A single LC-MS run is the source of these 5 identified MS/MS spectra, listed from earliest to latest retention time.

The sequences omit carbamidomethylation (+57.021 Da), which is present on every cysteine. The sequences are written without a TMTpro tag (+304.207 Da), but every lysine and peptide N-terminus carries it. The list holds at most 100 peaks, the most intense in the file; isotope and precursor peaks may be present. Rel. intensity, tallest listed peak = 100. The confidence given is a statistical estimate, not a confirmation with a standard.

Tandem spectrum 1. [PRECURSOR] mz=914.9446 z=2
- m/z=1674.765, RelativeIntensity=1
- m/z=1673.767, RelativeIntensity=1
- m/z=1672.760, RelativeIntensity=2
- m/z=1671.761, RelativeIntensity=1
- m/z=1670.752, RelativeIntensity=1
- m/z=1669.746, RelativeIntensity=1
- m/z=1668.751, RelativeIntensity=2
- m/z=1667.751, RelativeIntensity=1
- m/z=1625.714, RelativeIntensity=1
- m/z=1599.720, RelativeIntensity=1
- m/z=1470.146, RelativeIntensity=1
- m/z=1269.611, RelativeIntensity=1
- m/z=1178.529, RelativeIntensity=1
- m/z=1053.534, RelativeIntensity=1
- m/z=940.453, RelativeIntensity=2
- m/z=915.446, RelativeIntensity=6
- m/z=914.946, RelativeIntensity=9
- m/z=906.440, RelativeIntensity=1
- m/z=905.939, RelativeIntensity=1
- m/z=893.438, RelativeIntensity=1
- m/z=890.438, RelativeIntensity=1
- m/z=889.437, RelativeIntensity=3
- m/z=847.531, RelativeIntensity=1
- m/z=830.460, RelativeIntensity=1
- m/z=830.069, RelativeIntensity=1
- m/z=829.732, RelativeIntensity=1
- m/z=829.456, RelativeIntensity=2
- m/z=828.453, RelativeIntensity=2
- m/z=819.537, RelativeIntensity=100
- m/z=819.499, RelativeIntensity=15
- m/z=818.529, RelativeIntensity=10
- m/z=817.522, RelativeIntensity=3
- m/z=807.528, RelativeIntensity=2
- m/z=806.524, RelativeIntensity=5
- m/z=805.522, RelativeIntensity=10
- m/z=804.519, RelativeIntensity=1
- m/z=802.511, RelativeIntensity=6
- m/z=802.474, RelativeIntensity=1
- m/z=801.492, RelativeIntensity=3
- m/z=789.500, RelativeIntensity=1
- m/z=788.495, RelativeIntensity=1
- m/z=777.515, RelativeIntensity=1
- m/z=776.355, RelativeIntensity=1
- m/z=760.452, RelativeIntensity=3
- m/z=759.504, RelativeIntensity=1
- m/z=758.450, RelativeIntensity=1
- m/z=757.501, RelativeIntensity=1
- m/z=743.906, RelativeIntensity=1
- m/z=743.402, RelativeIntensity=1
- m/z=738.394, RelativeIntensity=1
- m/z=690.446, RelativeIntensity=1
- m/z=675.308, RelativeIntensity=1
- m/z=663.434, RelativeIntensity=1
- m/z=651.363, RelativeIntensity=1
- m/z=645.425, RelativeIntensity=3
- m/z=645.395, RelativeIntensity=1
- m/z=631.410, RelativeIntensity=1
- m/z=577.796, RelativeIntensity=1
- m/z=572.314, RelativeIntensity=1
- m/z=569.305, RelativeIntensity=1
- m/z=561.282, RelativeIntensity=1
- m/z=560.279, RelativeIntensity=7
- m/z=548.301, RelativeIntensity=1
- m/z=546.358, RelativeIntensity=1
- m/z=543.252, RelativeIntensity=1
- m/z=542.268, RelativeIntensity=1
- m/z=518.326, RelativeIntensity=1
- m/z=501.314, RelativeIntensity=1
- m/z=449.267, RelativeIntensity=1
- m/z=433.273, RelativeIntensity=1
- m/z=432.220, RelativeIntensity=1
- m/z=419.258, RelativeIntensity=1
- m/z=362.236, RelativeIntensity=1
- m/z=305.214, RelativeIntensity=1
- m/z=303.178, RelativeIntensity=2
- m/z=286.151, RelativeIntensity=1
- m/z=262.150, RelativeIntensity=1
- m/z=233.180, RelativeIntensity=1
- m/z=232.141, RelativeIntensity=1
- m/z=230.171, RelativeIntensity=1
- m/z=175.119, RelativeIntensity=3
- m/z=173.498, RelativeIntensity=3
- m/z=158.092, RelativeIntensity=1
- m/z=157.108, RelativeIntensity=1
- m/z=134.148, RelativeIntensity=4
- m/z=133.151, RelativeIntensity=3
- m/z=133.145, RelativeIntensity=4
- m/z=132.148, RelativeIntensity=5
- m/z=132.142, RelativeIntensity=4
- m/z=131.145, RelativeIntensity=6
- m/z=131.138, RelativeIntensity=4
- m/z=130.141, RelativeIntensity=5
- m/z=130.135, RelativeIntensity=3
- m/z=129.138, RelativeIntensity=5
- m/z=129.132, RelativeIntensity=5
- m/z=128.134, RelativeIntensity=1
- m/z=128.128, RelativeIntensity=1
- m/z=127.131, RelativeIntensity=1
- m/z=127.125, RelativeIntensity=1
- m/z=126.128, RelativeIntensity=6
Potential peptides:
#1 GSTTSSDLTDQEAGR: good, 90%
Explained intensity: 35%; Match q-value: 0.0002; Organism: Rattus norvegicus; Measured neutral mass: 1827.875 Da
Peak annotations:
126.128  tag reporter
127.125  tag reporter
127.131  tag reporter
128.128  tag reporter
128.134  tag reporter
129.132  tag reporter
129.138  tag reporter
130.135  tag reporter
130.141  tag reporter
131.138  tag reporter
131.145  tag reporter
132.142  tag reporter
132.148  tag reporter
133.145  tag reporter
133.151  tag reporter
134.148  tag reporter
157.108  y1-H2O
158.092  y1-NH3
175.119  y1
232.141  y2
286.151  y3-NH3
303.178  y3
305.214  tag ion
362.236  b1
432.220  y4
449.267  b2
542.268  y5-H2O
543.252  y5-NH3
560.279  y5
561.282  y5 isotope
651.363  b4
675.308  y6
738.394  b5
776.355  y7
889.437  y8
890.438  y8 isotope
905.939  prec-H2O(2+)
906.440  prec-H2O(2+) isotope
914.946  prec(2+)
915.446  prec(2+) isotope
940.453  b7
1053.534  b8
1178.529  y11
1269.611  b10

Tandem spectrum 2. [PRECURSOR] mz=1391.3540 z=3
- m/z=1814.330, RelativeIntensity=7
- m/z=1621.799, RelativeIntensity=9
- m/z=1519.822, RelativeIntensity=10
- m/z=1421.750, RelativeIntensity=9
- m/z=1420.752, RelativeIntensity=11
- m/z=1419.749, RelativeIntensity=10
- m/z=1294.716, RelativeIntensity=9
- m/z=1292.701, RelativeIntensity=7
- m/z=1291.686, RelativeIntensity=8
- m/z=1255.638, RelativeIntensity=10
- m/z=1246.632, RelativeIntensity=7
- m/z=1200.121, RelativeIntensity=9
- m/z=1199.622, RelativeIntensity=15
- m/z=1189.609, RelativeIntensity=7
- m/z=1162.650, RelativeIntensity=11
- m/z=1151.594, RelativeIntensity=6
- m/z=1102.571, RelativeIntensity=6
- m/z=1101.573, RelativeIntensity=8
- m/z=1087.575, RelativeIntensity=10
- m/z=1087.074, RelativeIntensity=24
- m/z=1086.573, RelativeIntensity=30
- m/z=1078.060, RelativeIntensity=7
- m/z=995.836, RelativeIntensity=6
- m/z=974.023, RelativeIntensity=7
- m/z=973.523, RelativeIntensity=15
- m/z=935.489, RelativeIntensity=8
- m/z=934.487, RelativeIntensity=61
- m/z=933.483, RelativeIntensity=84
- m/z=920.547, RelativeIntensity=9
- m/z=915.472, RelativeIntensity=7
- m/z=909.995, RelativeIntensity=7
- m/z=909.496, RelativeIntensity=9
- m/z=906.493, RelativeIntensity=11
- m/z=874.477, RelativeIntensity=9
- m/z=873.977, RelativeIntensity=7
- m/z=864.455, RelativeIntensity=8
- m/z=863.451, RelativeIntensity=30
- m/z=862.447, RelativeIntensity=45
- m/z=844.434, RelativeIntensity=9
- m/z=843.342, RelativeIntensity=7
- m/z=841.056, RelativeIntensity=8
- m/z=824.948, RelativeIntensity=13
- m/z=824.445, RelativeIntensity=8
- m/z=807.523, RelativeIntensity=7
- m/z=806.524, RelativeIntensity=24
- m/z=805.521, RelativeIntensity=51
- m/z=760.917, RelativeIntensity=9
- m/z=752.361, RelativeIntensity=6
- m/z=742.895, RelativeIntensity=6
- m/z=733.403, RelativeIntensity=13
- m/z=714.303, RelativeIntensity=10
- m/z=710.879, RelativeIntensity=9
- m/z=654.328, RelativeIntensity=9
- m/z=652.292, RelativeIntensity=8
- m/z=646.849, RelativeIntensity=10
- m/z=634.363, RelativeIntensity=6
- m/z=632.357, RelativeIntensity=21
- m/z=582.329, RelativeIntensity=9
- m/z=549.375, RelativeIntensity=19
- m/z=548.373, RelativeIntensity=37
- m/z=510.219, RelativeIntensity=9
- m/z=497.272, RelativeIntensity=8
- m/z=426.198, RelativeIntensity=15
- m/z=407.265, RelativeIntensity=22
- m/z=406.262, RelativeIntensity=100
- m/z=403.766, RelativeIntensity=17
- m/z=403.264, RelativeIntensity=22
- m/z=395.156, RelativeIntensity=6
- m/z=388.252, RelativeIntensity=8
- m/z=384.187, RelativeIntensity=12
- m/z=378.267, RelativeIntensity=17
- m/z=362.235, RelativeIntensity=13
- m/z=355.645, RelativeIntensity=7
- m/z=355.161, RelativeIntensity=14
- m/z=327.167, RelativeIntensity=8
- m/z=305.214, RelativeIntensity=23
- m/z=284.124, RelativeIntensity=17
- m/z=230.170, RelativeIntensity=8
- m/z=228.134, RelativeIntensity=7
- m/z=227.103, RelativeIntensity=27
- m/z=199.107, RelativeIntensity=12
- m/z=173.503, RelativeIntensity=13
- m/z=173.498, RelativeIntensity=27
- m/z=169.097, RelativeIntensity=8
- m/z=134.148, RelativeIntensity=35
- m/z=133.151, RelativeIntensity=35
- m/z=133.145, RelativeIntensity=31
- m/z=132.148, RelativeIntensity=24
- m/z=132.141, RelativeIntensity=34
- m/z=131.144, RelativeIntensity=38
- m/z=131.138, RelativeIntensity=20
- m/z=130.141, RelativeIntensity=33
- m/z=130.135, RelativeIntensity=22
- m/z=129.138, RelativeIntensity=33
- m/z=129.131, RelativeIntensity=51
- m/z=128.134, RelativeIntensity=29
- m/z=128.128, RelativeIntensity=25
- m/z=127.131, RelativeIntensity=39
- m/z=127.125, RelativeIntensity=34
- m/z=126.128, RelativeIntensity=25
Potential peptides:
#1 TPETEAPASQSGADEPEPEGAAVQVQENQDTRPK: good, 90%
Explained intensity: 75%; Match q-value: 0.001; Organism: Rattus norvegicus; Measured neutral mass: 4171.040 Da
Peak annotations:
126.128  tag reporter
127.125  tag reporter
127.131  tag reporter
128.128  tag reporter
128.134  tag reporter
129.131  tag reporter
129.138  tag reporter
130.135  tag reporter
130.141  tag reporter
131.138  tag reporter
131.144  tag reporter
132.141  tag reporter
132.148  tag reporter
133.145  tag reporter
133.151  tag reporter
134.148  tag reporter
169.097  internal AP
199.107  internal PE-CO
227.103  internal PE
228.134  internal VQ
284.124  internal PEG
305.214  tag ion
327.167  internal APAS
355.161  internal PEGA
378.267  a1
384.187  internal PASQ
403.264  y4(2+)
403.766  y4(2+) isotope
406.262  b1
407.265  b1 isotope
426.198  internal PEGAA
510.219  internal PEPEG
548.373  y2
549.375  y2 isotope
632.357  b3
733.403  b4
805.521  y4
806.524  y4 isotope
807.523  y4 2nd isotope
844.434  b5-H2O
862.447  b5
863.451  b5 isotope
864.455  b5 2nd isotope
915.472  b6-H2O
920.547  y5
933.483  b6
934.487  b6 isotope
935.489  b6 2nd isotope
1101.573  b8
1102.571  b8 isotope
1162.650  y7
1291.686  y8
1419.749  y9
1420.752  y9 isotope
1421.750  y9 2nd isotope

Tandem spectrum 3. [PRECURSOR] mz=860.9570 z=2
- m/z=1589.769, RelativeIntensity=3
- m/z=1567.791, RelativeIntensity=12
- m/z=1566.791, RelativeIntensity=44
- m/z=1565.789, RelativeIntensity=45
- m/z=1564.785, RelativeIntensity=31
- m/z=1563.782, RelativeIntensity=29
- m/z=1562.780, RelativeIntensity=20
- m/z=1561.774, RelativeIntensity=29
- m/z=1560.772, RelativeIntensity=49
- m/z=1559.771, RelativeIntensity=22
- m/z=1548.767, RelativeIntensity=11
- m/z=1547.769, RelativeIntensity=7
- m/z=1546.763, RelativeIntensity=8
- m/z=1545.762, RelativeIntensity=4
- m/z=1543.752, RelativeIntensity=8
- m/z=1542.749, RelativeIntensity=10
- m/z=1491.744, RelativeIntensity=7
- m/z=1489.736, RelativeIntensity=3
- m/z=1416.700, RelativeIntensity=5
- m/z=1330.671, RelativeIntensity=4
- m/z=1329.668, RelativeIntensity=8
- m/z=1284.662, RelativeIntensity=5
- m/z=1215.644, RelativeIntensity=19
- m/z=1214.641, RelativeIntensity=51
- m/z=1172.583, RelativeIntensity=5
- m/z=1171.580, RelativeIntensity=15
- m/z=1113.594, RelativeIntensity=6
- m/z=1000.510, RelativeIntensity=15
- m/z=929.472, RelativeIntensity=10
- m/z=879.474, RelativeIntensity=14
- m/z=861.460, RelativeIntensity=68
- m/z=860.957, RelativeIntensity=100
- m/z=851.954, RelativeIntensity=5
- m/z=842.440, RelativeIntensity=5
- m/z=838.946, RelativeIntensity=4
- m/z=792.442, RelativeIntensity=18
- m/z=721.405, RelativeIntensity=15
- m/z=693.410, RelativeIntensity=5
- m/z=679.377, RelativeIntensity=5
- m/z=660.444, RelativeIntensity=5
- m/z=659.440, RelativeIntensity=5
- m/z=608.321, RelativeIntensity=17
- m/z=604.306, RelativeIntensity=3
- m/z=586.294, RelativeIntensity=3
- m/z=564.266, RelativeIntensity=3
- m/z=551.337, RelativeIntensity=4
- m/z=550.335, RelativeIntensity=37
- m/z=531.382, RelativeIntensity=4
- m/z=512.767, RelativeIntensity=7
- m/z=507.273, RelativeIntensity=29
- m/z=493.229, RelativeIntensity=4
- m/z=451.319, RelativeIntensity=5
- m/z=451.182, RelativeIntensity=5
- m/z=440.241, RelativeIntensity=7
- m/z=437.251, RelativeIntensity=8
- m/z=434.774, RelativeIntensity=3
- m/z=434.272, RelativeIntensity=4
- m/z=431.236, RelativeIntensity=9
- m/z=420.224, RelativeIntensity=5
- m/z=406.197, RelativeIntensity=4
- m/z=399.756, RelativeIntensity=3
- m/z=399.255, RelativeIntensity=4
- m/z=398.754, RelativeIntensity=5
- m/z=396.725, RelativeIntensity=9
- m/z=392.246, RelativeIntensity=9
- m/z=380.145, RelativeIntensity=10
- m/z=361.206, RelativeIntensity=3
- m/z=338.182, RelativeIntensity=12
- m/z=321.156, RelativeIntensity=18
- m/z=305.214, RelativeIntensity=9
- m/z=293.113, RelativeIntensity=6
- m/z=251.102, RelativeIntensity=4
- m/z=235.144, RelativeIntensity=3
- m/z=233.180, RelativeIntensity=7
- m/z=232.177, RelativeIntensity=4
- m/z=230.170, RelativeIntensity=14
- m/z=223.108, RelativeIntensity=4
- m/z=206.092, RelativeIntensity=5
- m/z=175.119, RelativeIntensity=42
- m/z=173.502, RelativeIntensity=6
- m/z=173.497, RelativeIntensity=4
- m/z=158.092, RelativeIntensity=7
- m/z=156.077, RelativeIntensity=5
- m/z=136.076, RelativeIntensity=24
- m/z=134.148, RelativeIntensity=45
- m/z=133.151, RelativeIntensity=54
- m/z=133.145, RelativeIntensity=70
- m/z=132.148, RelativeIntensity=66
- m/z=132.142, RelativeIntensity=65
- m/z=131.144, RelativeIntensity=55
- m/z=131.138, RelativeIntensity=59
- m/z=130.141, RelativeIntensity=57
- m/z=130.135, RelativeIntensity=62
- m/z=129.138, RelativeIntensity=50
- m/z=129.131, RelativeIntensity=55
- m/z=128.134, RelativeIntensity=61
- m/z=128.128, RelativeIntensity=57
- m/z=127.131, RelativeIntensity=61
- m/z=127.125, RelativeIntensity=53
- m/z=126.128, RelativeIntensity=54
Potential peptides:
#1 SDTIASYELVYR: firm, 99%
Explained intensity: 76%; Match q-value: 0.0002; Organism: Rattus norvegicus; Measured neutral mass: 1719.899 Da
Peak annotations:
126.128  tag reporter
127.125  tag reporter
127.131  tag reporter
128.128  tag reporter
128.134  tag reporter
129.131  tag reporter
129.138  tag reporter
130.135  tag reporter
130.141  tag reporter
131.138  tag reporter
131.144  tag reporter
132.142  tag reporter
132.148  tag reporter
133.145  tag reporter
133.151  tag reporter
134.148  tag reporter
136.076  Imm-Y
158.092  y1-NH3
175.119  y1
223.108  internal SY-CO
251.102  internal SY
293.113  internal YE
305.214  tag ion
321.156  y2-NH3
338.182  y2
380.145  internal SYE
392.246  b1
406.197  internal YEL
420.224  y3-NH3
437.251  y3
451.182  internal ASYE
493.229  internal SYEL
507.273  b2
550.335  y4
551.337  y4 isotope
608.321  b3
679.377  y5
693.410  a4
721.405  b4
792.442  b5
842.440  y6
851.954  prec-H2O(2+)
860.957  prec(2+)
861.460  prec(2+) isotope
879.474  b6
929.472  y7
1000.510  y8
1113.594  y9
1171.580  b8
1172.583  b8 isotope
1214.641  y10
1215.644  y10 isotope
1284.662  b9
1329.668  y11
1330.671  y11 isotope

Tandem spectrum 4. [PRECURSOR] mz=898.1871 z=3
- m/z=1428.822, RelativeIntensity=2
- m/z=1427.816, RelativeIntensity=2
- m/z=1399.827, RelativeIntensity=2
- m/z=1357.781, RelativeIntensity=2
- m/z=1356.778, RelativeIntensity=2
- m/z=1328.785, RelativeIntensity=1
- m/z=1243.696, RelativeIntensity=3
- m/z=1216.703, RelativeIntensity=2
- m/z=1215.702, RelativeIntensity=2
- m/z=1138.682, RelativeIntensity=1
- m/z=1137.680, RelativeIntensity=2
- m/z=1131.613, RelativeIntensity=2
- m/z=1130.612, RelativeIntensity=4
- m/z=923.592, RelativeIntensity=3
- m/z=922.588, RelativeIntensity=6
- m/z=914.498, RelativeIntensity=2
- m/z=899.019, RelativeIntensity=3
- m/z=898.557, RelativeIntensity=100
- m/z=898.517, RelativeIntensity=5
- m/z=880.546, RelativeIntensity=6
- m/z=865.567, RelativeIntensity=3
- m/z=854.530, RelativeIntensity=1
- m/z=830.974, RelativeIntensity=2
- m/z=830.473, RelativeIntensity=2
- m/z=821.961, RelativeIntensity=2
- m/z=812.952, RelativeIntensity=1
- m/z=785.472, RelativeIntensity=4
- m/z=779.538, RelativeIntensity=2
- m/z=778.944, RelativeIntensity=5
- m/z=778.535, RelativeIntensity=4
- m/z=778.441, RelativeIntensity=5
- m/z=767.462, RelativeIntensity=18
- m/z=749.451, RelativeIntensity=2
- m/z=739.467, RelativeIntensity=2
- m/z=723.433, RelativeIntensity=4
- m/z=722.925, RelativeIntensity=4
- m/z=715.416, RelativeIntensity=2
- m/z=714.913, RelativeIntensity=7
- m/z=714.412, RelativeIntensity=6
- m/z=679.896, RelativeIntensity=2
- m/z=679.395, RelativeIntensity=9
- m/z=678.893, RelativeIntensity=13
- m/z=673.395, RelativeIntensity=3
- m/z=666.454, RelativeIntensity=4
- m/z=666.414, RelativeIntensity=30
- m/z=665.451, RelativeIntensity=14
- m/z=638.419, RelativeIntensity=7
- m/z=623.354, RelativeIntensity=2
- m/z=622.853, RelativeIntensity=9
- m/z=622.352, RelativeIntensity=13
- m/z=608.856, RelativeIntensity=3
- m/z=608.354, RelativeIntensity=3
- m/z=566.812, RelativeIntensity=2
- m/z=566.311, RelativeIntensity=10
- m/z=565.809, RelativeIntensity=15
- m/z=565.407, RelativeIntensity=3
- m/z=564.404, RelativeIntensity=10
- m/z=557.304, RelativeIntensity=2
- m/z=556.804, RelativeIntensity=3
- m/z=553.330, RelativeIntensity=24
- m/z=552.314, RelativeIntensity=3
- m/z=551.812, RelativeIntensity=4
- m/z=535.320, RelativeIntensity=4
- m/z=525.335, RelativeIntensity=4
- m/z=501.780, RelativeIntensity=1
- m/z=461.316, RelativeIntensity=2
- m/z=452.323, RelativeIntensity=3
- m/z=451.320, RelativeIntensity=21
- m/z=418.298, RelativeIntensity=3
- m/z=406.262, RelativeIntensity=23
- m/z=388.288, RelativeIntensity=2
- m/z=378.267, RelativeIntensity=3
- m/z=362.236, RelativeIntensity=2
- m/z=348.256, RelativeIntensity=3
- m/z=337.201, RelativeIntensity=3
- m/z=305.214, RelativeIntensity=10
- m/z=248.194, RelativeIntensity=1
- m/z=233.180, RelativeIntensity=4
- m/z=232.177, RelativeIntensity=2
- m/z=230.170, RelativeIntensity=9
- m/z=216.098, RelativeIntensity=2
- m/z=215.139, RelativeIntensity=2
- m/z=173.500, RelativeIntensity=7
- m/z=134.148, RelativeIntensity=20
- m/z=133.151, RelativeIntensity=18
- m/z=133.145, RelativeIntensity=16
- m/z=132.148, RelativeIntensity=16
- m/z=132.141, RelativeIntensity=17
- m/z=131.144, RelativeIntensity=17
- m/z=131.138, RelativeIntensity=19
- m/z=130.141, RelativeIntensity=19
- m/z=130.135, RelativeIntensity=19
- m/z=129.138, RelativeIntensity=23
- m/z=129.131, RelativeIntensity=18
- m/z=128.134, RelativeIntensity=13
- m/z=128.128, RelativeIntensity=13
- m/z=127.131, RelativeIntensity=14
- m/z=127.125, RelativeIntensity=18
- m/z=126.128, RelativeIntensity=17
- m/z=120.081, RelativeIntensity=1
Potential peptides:
#1 RPDEISQILAQSQGSITLK: firm, 99%
Explained intensity: 63%; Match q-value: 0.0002; Organism: Rattus norvegicus; Measured neutral mass: 2691.539 Da
Peak annotations:
126.128  tag reporter
127.125  tag reporter
127.131  tag reporter
128.128  tag reporter
128.134  tag reporter
129.131  tag reporter
129.138  tag reporter
130.135  tag reporter
130.141  tag reporter
131.138  tag reporter
131.144  tag reporter
132.141  tag reporter
132.148  tag reporter
133.145  tag reporter
133.151  tag reporter
134.148  tag reporter
305.214  tag ion
337.201  b3(2+)
451.320  y1
452.323  y1 isotope
461.316  b1
501.780  b6(2+)
556.804  b7-H2O(2+)
557.304  b7-H2O(2+) isotope
564.404  y2
565.407  y2 isotope
565.809  b7(2+)
566.311  b7(2+) isotope
566.812  b7(2+) 2nd isotope
622.352  b8(2+)
622.853  b8(2+) isotope
623.354  b8(2+) 2nd isotope
665.451  y3
666.454  y3 isotope
673.395  b3
678.893  b9(2+)
679.395  b9(2+) isotope
679.896  b9(2+) 2nd isotope
714.412  b10(2+)
714.913  b10(2+) isotope
715.416  b10(2+) 2nd isotope
778.441  b11(2+)
778.535  y4
778.944  b11(2+) isotope
779.538  y4 isotope
812.952  b12-H2O(2+)
821.961  b12(2+)
865.567  y5
914.498  b14(2+)
922.588  y6
923.592  y6 isotope
1130.612  b7
1131.613  b7 isotope
1137.680  y8
1138.682  y8 isotope
1215.702  a8
1216.703  a8 isotope
1243.696  b8
1328.785  a9
1356.778  b9
1357.781  b9 isotope
1399.827  a10
1427.816  b10
1428.822  b10 isotope

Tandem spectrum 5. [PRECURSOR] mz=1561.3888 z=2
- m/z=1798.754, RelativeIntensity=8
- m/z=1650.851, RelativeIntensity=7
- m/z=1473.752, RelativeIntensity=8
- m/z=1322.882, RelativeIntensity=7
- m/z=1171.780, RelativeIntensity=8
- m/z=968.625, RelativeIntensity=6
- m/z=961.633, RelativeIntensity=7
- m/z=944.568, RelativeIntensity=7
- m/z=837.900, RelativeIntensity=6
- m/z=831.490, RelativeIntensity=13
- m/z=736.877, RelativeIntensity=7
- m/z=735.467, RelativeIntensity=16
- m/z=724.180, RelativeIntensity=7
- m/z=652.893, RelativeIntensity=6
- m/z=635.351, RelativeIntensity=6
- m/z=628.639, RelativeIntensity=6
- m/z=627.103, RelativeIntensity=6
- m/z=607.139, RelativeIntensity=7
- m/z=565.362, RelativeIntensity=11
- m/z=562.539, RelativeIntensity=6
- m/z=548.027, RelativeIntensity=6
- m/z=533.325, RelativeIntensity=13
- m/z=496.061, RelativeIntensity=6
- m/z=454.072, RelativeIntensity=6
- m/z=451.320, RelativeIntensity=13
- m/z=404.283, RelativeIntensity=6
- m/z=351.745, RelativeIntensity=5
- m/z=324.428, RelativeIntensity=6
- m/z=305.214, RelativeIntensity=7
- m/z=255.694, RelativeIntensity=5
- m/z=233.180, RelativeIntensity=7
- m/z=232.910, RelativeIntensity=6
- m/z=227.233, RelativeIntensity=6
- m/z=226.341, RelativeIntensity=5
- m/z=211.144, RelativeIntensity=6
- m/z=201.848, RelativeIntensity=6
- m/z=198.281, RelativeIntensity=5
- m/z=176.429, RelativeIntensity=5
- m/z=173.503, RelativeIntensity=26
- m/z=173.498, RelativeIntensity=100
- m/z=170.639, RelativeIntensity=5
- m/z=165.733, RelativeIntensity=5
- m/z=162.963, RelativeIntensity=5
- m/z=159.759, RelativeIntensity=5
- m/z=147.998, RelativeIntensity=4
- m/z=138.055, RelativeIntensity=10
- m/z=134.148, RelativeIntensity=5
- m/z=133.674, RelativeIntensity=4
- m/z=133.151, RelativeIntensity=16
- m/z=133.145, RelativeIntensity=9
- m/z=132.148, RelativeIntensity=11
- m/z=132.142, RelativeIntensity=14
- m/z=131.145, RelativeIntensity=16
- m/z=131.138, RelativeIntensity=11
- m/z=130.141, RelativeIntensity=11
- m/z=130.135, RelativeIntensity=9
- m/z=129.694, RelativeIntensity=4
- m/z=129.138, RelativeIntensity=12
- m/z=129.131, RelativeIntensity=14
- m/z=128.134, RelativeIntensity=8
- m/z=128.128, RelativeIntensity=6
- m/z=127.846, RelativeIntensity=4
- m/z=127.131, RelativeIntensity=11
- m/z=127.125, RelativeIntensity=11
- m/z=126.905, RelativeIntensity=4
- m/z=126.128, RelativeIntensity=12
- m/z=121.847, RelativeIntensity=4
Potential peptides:
#1 VELNALM(+15.99)TDETISNVPILILGNK: good, 90%
Explained intensity: 45%; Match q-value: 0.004; Organism: Rattus norvegicus; Measured neutral mass: 3120.763 Da
Peak annotations:
126.128  tag reporter
127.125  tag reporter
127.131  tag reporter
128.128  tag reporter
128.134  tag reporter
129.131  tag reporter
129.138  tag reporter
130.135  tag reporter
130.141  tag reporter
131.138  tag reporter
131.145  tag reporter
132.142  tag reporter
132.148  tag reporter
133.145  tag reporter
133.151  tag reporter
134.148  tag reporter
305.214  tag ion
404.283  b1
451.320  y1
533.325  b2
565.362  y2
735.467  y4
831.490  b5
944.568  b6
961.633  y6
1171.780  y8
1650.851  b12

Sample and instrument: Sample from Rattus norvegicus. Conditions of this sample: material: whole brain. Peptides were generated by digestion with trypsin. Instrument and fragmentation method: Orbitrap Fusion, HCD.